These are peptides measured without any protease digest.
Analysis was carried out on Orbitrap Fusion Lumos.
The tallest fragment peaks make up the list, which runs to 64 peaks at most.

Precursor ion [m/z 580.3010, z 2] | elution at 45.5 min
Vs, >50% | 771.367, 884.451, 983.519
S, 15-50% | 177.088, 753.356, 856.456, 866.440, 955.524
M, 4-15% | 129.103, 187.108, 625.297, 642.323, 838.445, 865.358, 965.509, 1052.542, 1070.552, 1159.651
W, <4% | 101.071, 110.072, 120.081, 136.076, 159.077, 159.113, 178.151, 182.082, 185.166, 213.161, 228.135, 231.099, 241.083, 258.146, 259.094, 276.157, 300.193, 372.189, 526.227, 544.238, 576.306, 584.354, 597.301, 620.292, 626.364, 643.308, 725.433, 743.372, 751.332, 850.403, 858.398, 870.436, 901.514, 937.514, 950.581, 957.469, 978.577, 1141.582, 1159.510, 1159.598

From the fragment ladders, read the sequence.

The neutral mass of the precursor (m/z 580.3010, 2+) is 1158.587 Da.

Reading the y ions from the C-terminus, with water plus a proton (19.018) as the start:
y2 177.088: +158.070 = a gap that could be A + S, or G + T
y3 276.157: +99.069 = V
y? 901.514: +625.357 = residues left unassigned
MH+ - last y ion: 258.08 = tentatively E + E

For the b series, read from the N-terminus and start from a proton (1.007):
b2 259.094: +258.087 = tentatively E + E
b4 544.238: +285.144 = a gap that could be E + R, or V + W
b5 643.308: +99.070 = V
b6 771.367: +128.059 = Q
b7 884.451: +113.084 = L/I
b8 983.519: +99.068 = V
b9 1070.552: +87.033 = S
Taking water and the last b ion from MH+ leaves 71.03 = A

Result: [258.087][285.144]VQLVSA, incomplete where a mass is shown. L is written for L/I.

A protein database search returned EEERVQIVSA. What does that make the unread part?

The gap of 258.087 is EE, calculated 258.085.
The gap of 285.144 is ER, calculated 285.144.
Its calculated mass is 1158.588 Da, and the precursor gives 1158.587.

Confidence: 99%
Peak annotations: [(101.071, "imm Q"), (159.077, "y2-H2O"), (159.113, "internal-VS-CO"), (177.088, "y2"), (185.166, "internal-IV-CO"), (187.108, "internal-VS"), (213.161, "internal-IV"), (228.135, "internal-VQ"), (231.099, "a2"), (241.083, "b2-H2O"), (258.146, "y3-H2O"), (259.094, "b2"), (276.157, "y3"), (300.193, "internal-IVS"), (526.227, "b4-H2O"), (544.238, "b4"), (625.297, "b5-H2O"), (643.308, "b5"), (743.372, "a6"), (753.356, "b6-H2O"), (771.367, "b6"), (856.456, "a7"), (866.440, "b7-H2O"), (884.451, "b7"), (901.514, "y8"), (955.524, "a8"), (965.509, "b8-H2O"), (983.519, "b8"), (1052.542, "b9-H2O"), (1070.552, "b9"), (1159.598, "precursor")]